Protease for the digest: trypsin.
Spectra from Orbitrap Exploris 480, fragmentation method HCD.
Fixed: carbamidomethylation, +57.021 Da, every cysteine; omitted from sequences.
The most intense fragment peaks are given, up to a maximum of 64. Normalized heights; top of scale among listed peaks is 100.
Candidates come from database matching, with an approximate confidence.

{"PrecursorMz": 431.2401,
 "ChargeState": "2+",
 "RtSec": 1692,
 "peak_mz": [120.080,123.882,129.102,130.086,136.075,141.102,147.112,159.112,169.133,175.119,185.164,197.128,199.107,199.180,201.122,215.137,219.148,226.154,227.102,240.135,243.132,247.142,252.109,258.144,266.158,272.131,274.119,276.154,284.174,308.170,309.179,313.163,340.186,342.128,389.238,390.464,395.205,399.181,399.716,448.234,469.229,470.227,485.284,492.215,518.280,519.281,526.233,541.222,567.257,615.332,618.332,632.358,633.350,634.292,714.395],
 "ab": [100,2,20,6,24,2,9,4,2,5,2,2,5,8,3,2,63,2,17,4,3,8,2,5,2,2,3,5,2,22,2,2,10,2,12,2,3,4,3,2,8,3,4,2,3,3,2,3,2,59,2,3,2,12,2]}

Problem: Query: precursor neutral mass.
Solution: 860.466 Da, which is the difference m/z − 1.00728 multiplied by 2.

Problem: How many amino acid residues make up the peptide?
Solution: A total of 7 residues.

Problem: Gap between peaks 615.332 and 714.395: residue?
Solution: Gap of 99.063 observed, consistent with residue mass 99.068 for valine (V).

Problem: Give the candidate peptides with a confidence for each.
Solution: FVPEIEK, near certain, 99%

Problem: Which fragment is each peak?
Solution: y1 (147.112) | y2 (276.154) | y3 (389.238) | y4 (518.280) | y5 (615.332) | y5(2+) (308.170) | y6 (714.395) | b2 (247.142) | y1-H2O (129.102) | y1-NH3 (130.086) | y2-H2O (258.144) | a2 (219.148) | int VP-CO (169.133) | int VP (197.128) | int PE-CO (199.107) | int EI-CO (215.137) | int PE (227.102) | int EI (243.132) | int PEI (340.186) | int PEIE (469.229) | immonium F (120.080)

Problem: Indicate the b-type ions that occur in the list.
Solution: b2.

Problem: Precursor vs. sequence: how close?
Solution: The expected m/z is 431.2395, making the error +1.5 ppm.